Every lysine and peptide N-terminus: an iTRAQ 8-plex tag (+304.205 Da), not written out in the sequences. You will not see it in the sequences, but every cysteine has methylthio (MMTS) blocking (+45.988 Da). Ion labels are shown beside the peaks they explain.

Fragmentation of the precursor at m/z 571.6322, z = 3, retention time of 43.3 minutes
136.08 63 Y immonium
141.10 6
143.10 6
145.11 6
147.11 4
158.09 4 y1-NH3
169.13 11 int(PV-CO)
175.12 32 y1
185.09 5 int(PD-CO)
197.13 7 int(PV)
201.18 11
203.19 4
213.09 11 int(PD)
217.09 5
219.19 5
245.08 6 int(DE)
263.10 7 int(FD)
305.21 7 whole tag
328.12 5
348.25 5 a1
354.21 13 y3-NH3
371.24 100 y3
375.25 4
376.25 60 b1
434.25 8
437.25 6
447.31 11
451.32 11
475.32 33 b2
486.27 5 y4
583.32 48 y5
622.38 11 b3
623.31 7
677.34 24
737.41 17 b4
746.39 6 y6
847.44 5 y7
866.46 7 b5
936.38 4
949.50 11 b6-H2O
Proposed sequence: AVFDETYPDPVR
Estimated confidence: very strong, 99%
Alternative assignments: none close
Modified residues: only the fixed ones; Monoisotopic mass: 1711.8724 Da; Precursor error: +1.4 ppm; Bond coverage: 10 of 11; Protein's organism: Homo sapiens; Order not shown by the fragments: P10-V11

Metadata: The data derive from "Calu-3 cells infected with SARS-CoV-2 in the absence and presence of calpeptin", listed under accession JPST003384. Sample organism: Homo sapiens. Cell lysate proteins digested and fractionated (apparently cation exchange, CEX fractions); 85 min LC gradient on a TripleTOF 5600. Sample details: strain: Calu-3; material: cells. Proteolytic enzyme: trypsin. The instrument was TripleTOF 5600.